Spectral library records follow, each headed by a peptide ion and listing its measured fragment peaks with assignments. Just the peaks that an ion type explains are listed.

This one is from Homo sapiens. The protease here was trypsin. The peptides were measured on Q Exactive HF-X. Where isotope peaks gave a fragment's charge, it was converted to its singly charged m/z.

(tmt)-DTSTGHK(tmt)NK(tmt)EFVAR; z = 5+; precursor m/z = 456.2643
110.072|0.852 H immonium
158.093|0.064 y1-NH3
175.119|0.328 y1
230.171|1.000 intact tag
345.198|0.294 b1
345.224|0.068 y3
418.251|0.107 a2
446.246|0.319 b2
492.295|0.151 y4
505.283|0.080 a3
515.268|0.143 b3-H2O
533.279|0.214 b3
621.337|0.113 y5
634.326|0.104 b4
673.336|0.081 b5-H2O
691.348|0.331 b5
1092.639|0.463 y7
1449.898|0.745 y8
1586.956|0.406 y9
1643.978|0.548 y10
1727.011|0.074 y11-H2O
1745.028|0.199 y11
Confidence: very high, 99%

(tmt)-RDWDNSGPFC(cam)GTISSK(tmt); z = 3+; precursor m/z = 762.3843
120.081|0.074 F immonium
133.043|0.112 C(cam) immonium
230.171|0.910 intact tag
319.108|0.089 C(cam)GT internal
376.277|0.315 y1
463.309|0.390 y2
501.300|0.238 b2
550.341|1.000 y3
663.426|0.353 y4
764.475|0.141 y5
785.380|0.078 b4-NH3
802.407|0.564 b4
821.495|0.373 y6
975.488|0.170 a6
981.526|0.225 y7
1003.482|0.122 b6
1032.507|0.137 a7
1042.491|0.101 b7-H2O
1043.480|0.117 b7-NH3
1060.504|0.547 b7
1157.557|0.335 b8
1276.631|0.452 a9
1304.625|0.208 b9
1436.662|0.224 a10
1464.658|0.117 b10
1521.679|0.161 b11
1604.714|0.170 b12-H2O
1622.726|0.105 b12
Confidence: very high, 99%

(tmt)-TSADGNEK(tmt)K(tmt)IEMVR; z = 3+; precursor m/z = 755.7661
175.119|0.584 y1
230.171|0.805 intact tag
303.224|0.092 a1
331.219|0.175 b1
405.228|0.248 y3
418.250|0.080 b2
604.315|0.604 b4
1361.873|0.220 y7
1644.956|0.118 y10-NH3
1661.981|1.000 y10
1861.070|0.354 b11
1935.073|0.214 y13
1992.108|0.237 b12
2091.171|0.105 b13
Confidence: very high, 99%